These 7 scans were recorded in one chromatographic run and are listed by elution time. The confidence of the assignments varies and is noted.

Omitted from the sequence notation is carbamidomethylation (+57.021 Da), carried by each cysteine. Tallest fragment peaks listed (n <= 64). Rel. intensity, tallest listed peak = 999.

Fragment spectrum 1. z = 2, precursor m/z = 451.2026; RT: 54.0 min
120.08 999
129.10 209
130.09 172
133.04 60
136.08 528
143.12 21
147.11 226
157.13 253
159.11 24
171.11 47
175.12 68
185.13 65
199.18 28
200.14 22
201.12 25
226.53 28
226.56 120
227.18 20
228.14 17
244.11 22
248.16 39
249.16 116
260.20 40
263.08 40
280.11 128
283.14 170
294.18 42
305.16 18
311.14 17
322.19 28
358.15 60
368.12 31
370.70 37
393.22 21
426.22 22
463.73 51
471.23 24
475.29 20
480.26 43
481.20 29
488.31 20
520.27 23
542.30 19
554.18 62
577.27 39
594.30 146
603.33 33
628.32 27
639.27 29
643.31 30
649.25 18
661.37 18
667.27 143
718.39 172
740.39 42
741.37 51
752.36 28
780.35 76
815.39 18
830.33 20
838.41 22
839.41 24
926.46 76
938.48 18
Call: CFNSAFR
ID confidence: 95%
Alternatives: n/a
Modifications: only the fixed ones; Chemical formula: C39H56N12O11S; Mass error: -0.6 ppm; Neutral mass: 900.391 Da
Peaks accounted for:
120.08 999 imm(F)
129.10 209 unassigned
130.09 172 unassigned
133.04 60 a1
136.08 528 unassigned
143.12 21 unassigned
147.11 226 unassigned
157.13 253 unassigned
159.11 24 unassigned
171.11 47 unassigned
175.12 68 y1
185.13 65 unassigned
199.18 28 unassigned
200.14 22 unassigned
201.12 25 unassigned
226.53 28 unassigned
226.56 120 unassigned
227.18 20 unassigned
228.14 17 unassigned
244.11 22 unassigned
248.16 39 unassigned
249.16 116 unassigned
260.20 40 unassigned
263.08 40 unassigned
280.11 128 a2
283.14 170 unassigned
294.18 42 unassigned
305.16 18 y2-NH3
311.14 17 unassigned
322.19 28 y2
358.15 60 unassigned
368.12 31 unassigned
370.70 37 unassigned
393.22 21 y3
426.22 22 unassigned
463.73 51 unassigned
471.23 24 unassigned
475.29 20 unassigned
480.26 43 y4
481.20 29 unassigned
488.31 20 unassigned
520.27 23 unassigned
542.30 19 unassigned
554.18 62 unassigned
577.27 39 y5-NH3
594.30 146 y5
603.33 33 unassigned
628.32 27 unassigned
639.27 29 unassigned
643.31 30 unassigned
649.25 18 unassigned
661.37 18 unassigned
667.27 143 unassigned
718.39 172 unassigned
740.39 42 unassigned
741.37 51 y6
752.36 28 unassigned
780.35 76 unassigned
815.39 18 unassigned
830.33 20 unassigned
838.41 22 unassigned
839.41 24 unassigned
926.46 76 unassigned
938.48 18 unassigned

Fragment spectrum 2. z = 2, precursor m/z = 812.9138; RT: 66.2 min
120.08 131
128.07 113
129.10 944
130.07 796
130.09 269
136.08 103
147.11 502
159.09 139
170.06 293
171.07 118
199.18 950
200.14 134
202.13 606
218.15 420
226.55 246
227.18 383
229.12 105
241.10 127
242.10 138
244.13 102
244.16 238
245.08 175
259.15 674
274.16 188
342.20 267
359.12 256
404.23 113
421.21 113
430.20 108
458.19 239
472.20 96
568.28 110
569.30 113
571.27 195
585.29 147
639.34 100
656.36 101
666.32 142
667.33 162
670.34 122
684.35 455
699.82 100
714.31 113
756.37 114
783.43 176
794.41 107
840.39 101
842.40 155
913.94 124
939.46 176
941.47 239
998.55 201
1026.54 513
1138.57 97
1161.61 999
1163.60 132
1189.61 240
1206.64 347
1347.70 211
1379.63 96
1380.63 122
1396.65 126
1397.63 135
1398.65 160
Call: ILDENVVKDYW(diox)AK
ID confidence: 85%
Alternatives: n/a
Modifications: dioxidation on W11; Chemical formula: C74H113N17O24; Mass error: -0.9 ppm; Neutral mass: 1623.813 Da
Peaks accounted for:
120.08 131 unassigned
128.07 113 unassigned
129.10 944 y1-H2O
130.07 796 unassigned
130.09 269 y1-NH3
136.08 103 imm(Y)
147.11 502 y1
159.09 139 imm(W)
170.06 293 unassigned
171.07 118 unassigned
199.18 950 a2
200.14 134 y2-H2O
202.13 606 unassigned
218.15 420 y2
226.55 246 unassigned
227.18 383 b2
229.12 105 unassigned
241.10 127 unassigned
242.10 138 unassigned
244.13 102 unassigned
244.16 238 unassigned
245.08 175 unassigned
259.15 674 unassigned
274.16 188 unassigned
342.20 267 b3
359.12 256 internal DEN
404.23 113 unassigned
421.21 113 unassigned
430.20 108 unassigned
458.19 239 internal DENV
472.20 96 unassigned
568.28 110 unassigned
569.30 113 unassigned
571.27 195 unassigned
585.29 147 b5
639.34 100 unassigned
656.36 101 a6
666.32 142 unassigned
667.33 162 b6-NH3
670.34 122 unassigned
684.35 455 b6
699.82 100 y11²⁺
714.31 113 y5
756.37 114 y12²⁺
783.43 176 b7
794.41 107 unassigned
840.39 101 unassigned
842.40 155 y6
913.94 124 unassigned
939.46 176 unassigned
941.47 239 y7
998.55 201 a9
1026.54 513 b9
1138.57 97 unassigned
1161.61 999 a10
1163.60 132 unassigned
1189.61 240 b10
1206.64 347 unassigned
1347.70 211 unassigned
1379.63 96 unassigned
1380.63 122 y11-H2O
1396.65 126 unassigned
1397.63 135 unassigned
1398.65 160 y11

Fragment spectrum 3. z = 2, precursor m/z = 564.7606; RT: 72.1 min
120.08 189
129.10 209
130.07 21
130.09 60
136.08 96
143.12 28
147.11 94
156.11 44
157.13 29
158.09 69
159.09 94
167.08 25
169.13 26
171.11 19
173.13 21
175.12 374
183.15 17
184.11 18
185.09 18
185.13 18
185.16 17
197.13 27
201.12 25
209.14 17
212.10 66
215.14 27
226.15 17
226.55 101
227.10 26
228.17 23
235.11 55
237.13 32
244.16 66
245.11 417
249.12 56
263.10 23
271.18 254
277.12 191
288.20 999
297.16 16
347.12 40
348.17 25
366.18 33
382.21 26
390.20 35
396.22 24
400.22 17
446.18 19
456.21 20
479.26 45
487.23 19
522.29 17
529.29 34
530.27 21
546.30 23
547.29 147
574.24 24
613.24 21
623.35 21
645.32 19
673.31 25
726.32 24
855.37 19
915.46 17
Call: WCVAGVPNPE
ID confidence: 60%
Alternatives: n/a
Neutral mass: 1127.507 Da
Peaks accounted for:
120.08 189 unassigned
129.10 209 unassigned
130.07 21 unassigned
130.09 60 unassigned
136.08 96 unassigned
143.12 28 unassigned
147.11 94 unassigned
156.11 44 unassigned
157.13 29 unassigned
158.09 69 unassigned
159.09 94 imm(W)
167.08 25 unassigned
169.13 26 unassigned
171.11 19 unassigned
173.13 21 unassigned
175.12 374 unassigned
183.15 17 unassigned
184.11 18 unassigned
185.09 18 unassigned
185.13 18 unassigned
185.16 17 unassigned
197.13 27 unassigned
201.12 25 unassigned
209.14 17 unassigned
212.10 66 unassigned
215.14 27 unassigned
226.15 17 unassigned
226.55 101 unassigned
227.10 26 y2-H2O
228.17 23 unassigned
235.11 55 unassigned
237.13 32 unassigned
244.16 66 unassigned
245.11 417 y2
249.12 56 unassigned
263.10 23 unassigned
271.18 254 unassigned
277.12 191 unassigned
288.20 999 unassigned
297.16 16 unassigned
347.12 40 b2
348.17 25 unassigned
366.18 33 unassigned
382.21 26 unassigned
390.20 35 unassigned
396.22 24 unassigned
400.22 17 unassigned
446.18 19 b3
456.21 20 y4
479.26 45 unassigned
487.23 19 unassigned
522.29 17 unassigned
529.29 34 unassigned
530.27 21 unassigned
546.30 23 unassigned
547.29 147 unassigned
574.24 24 b5
613.24 21 unassigned
623.35 21 unassigned
645.32 19 a6
673.31 25 b6
726.32 24 unassigned
855.37 19 unassigned
915.46 17 unassigned

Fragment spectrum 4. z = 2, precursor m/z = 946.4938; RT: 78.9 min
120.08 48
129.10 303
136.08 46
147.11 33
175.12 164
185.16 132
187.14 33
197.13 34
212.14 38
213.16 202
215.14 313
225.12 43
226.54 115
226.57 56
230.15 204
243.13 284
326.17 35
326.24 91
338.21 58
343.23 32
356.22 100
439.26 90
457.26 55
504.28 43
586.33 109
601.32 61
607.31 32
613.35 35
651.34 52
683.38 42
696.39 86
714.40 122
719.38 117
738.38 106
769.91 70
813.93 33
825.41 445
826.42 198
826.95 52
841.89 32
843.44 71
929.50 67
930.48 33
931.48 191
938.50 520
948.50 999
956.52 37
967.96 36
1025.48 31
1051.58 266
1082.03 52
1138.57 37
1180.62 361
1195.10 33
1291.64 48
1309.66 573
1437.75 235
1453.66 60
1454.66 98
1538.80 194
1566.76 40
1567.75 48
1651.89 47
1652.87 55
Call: VIILGAAGRDFHNFNTF
ID confidence: 25%
Alternatives: n/a
Neutral mass: 1890.973 Da
Peaks accounted for:
120.08 48 imm(F)
129.10 303 unassigned
136.08 46 unassigned
147.11 33 unassigned
175.12 164 unassigned
185.16 132 a2
187.14 33 unassigned
197.13 34 unassigned
212.14 38 unassigned
213.16 202 b2
215.14 313 unassigned
225.12 43 unassigned
226.54 115 unassigned
226.57 56 unassigned
230.15 204 unassigned
243.13 284 unassigned
326.17 35 unassigned
326.24 91 b3
338.21 58 unassigned
343.23 32 unassigned
356.22 100 unassigned
439.26 90 unassigned
457.26 55 unassigned
504.28 43 unassigned
586.33 109 unassigned
601.32 61 unassigned
607.31 32 unassigned
613.35 35 unassigned
651.34 52 unassigned
683.38 42 unassigned
696.39 86 unassigned
714.40 122 unassigned
719.38 117 unassigned
738.38 106 unassigned
769.91 70 unassigned
813.93 33 unassigned
825.41 445 unassigned
826.42 198 unassigned
826.95 52 unassigned
841.89 32 unassigned
843.44 71 unassigned
929.50 67 unassigned
930.48 33 unassigned
931.48 191 unassigned
938.50 520 unassigned
948.50 999 unassigned
956.52 37 unassigned
967.96 36 unassigned
1025.48 31 unassigned
1051.58 266 unassigned
1082.03 52 unassigned
1138.57 37 unassigned
1180.62 361 unassigned
1195.10 33 unassigned
1291.64 48 unassigned
1309.66 573 unassigned
1437.75 235 unassigned
1453.66 60 y13
1454.66 98 y13+i
1538.80 194 unassigned
1566.76 40 y14
1567.75 48 unassigned
1651.89 47 unassigned
1652.87 55 unassigned

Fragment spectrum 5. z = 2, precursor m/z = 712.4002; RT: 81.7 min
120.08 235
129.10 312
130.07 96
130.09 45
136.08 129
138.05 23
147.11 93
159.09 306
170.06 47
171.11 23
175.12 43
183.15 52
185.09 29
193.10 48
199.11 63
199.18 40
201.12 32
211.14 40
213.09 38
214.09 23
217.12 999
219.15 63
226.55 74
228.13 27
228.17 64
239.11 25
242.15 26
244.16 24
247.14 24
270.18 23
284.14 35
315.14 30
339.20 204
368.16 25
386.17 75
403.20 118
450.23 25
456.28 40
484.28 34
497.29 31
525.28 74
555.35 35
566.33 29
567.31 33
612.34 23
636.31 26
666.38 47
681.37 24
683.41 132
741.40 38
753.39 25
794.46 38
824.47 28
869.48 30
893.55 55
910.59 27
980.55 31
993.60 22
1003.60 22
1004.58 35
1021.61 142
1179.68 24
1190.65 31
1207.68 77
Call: VKIDVQPLQWPT
ID confidence: 99%
Alternatives: n/a
Modifications: none; Chemical formula: C67H106N16O18; Mass error: -0.9 ppm; Neutral mass: 1422.786 Da
Peaks accounted for:
120.08 235 unassigned
129.10 312 unassigned
130.07 96 unassigned
130.09 45 unassigned
136.08 129 unassigned
138.05 23 unassigned
147.11 93 unassigned
159.09 306 imm(W)
170.06 47 unassigned
171.11 23 unassigned
175.12 43 unassigned
183.15 52 unassigned
185.09 29 unassigned
193.10 48 unassigned
199.11 63 y2-H2O
199.18 40 unassigned
201.12 32 unassigned
211.14 40 b2-NH3
213.09 38 unassigned
214.09 23 unassigned
217.12 999 y2
219.15 63 unassigned
226.55 74 unassigned
228.13 27 internal VQ
228.17 64 b2
239.11 25 unassigned
242.15 26 internal LQ
244.16 24 unassigned
247.14 24 unassigned
270.18 23 unassigned
284.14 35 internal WP
315.14 30 internal QW
339.20 204 internal QPL
368.16 25 unassigned
386.17 75 unassigned
403.20 118 y3
450.23 25 unassigned
456.28 40 b4
484.28 34 unassigned
497.29 31 unassigned
525.28 74 internal PLQW
555.35 35 b5
566.33 29 unassigned
567.31 33 unassigned
612.34 23 unassigned
636.31 26 unassigned
666.38 47 b6-NH3
681.37 24 unassigned
683.41 132 b6
741.40 38 y6
753.39 25 unassigned
794.46 38 unassigned
824.47 28 unassigned
869.48 30 unassigned
893.55 55 b8
910.59 27 unassigned
980.55 31 unassigned
993.60 22 unassigned
1003.60 22 b9-H2O
1004.58 35 b9-NH3
1021.61 142 b9
1179.68 24 a10
1190.65 31 b10-NH3
1207.68 77 b10

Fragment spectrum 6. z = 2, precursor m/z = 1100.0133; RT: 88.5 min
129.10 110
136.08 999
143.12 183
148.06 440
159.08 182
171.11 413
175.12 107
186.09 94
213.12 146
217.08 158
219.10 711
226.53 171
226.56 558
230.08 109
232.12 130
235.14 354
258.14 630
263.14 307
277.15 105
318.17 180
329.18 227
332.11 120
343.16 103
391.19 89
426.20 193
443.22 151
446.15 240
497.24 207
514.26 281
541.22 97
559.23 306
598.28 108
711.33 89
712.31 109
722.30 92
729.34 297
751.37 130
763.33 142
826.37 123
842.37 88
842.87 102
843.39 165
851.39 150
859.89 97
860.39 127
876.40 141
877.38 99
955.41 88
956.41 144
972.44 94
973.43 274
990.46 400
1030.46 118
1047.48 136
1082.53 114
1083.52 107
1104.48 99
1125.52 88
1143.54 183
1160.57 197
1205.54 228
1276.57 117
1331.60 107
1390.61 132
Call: SAVANATNNFGLSEDNLYVAE
ID confidence: 99%
Alternatives: n/a
Modifications: none; Chemical formula: C94H143N25O36; Mass error: -0.3 ppm; Neutral mass: 2198.012 Da
Peaks accounted for:
129.10 110 unassigned
136.08 999 imm(Y)
143.12 183 internal AV-CO
148.06 440 y1
159.08 182 b2
171.11 413 internal AV
175.12 107 unassigned
186.09 94 internal AN
213.12 146 unassigned
217.08 158 internal SE
219.10 711 y2
226.53 171 unassigned
226.56 558 unassigned
230.08 109 internal DN
232.12 130 unassigned
235.14 354 internal YV-CO
258.14 630 b3
263.14 307 internal YV
277.15 105 internal LY
318.17 180 y3
329.18 227 b4
332.11 120 internal SED
343.16 103 internal DNL
391.19 89 internal NLY
426.20 193 b5-NH3
443.22 151 b5
446.15 240 internal SEDN
497.24 207 b6-NH3
514.26 281 b6
541.22 97 unassigned
559.23 306 unassigned
598.28 108 unassigned
711.33 89 unassigned
712.31 109 unassigned
722.30 92 unassigned
729.34 297 unassigned
751.37 130 unassigned
763.33 142 unassigned
826.37 123 b9-NH3
842.37 88 unassigned
842.87 102 unassigned
843.39 165 b9
851.39 150 unassigned
859.89 97 unassigned
860.39 127 unassigned
876.40 141 unassigned
877.38 99 unassigned
955.41 88 unassigned
956.41 144 unassigned
972.44 94 b10-H2O
973.43 274 b10-NH3
990.46 400 b10
1030.46 118 b11-NH3
1047.48 136 b11
1082.53 114 unassigned
1083.52 107 unassigned
1104.48 99 unassigned
1125.52 88 unassigned
1143.54 183 b12-NH3
1160.57 197 b12
1205.54 228 unassigned
1276.57 117 unassigned
1331.60 107 unassigned
1390.61 132 unassigned

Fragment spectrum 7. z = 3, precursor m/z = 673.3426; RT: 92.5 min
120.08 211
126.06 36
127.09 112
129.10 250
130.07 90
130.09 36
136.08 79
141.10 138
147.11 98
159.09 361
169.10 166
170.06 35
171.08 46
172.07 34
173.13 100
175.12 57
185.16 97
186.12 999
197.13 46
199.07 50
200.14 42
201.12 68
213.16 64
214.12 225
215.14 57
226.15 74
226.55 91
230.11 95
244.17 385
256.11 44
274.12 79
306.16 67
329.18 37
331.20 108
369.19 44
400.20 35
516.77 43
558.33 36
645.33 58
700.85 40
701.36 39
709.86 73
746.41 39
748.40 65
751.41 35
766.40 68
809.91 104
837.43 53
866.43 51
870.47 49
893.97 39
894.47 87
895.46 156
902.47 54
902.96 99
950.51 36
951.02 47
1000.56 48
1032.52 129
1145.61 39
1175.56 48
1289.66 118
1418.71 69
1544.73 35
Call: NVWSIEGSLHFW(kyn)NLSPK
ID confidence: 90%
Alternatives: n/a
Modifications: oxidation to kynurenine on W12; Chemical formula: C94H136N24O26; Mass error: +0.1 ppm; Neutral mass: 2017.006 Da
Peaks accounted for:
120.08 211 imm(F)
126.06 36 unassigned
127.09 112 unassigned
129.10 250 y1-H2O
130.07 90 unassigned
130.09 36 y1-NH3
136.08 79 unassigned
141.10 138 unassigned
147.11 98 y1
159.09 361 imm(W)
169.10 166 unassigned
170.06 35 unassigned
171.08 46 unassigned
172.07 34 unassigned
173.13 100 internal SI-CO
175.12 57 unassigned
185.16 97 unassigned
186.12 999 a2
197.13 46 unassigned
199.07 50 unassigned
200.14 42 unassigned
201.12 68 internal SI
213.16 64 unassigned
214.12 225 b2
215.14 57 unassigned
226.15 74 y2-H2O
226.55 91 unassigned
230.11 95 unassigned
244.17 385 y2
256.11 44 internal WS-H2O
274.12 79 internal WS
306.16 67 unassigned
329.18 37 unassigned
331.20 108 y3
369.19 44 unassigned
400.20 35 b3
516.77 43 y8²⁺
558.33 36 y5
645.33 58 y11²⁺
700.85 40 y12-H2O²⁺
701.36 39 unassigned
709.86 73 y12²⁺
746.41 39 unassigned
748.40 65 y6
751.41 35 unassigned
766.40 68 y13²⁺
809.91 104 y14²⁺
837.43 53 unassigned
866.43 51 unassigned
870.47 49 unassigned
893.97 39 unassigned
894.47 87 unassigned
895.46 156 y7
902.47 54 unassigned
902.96 99 y15²⁺
950.51 36 unassigned
951.02 47 unassigned
1000.56 48 unassigned
1032.52 129 y8
1145.61 39 y9
1175.56 48 unassigned
1289.66 118 y11
1418.71 69 y12
1544.73 35 unassigned

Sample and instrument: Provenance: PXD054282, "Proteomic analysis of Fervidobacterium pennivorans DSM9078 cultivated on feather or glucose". Sample source (organism): Fervidobacterium pennivorans DSM 9078. Proteins were extracted by bead-beating, briefly run into SDS-PAGE as a single band, alkylated and digested with trypsin. Peptides were analysed on an Orbitrap Exploris 480 in data-dependent mode and quantified by spectral counting. Sample conditions: strain: DSM 9078; genome: CP003260. Peptides were produced with trypsin as the protease. What were the spectra measured on? Orbitrap Exploris 480.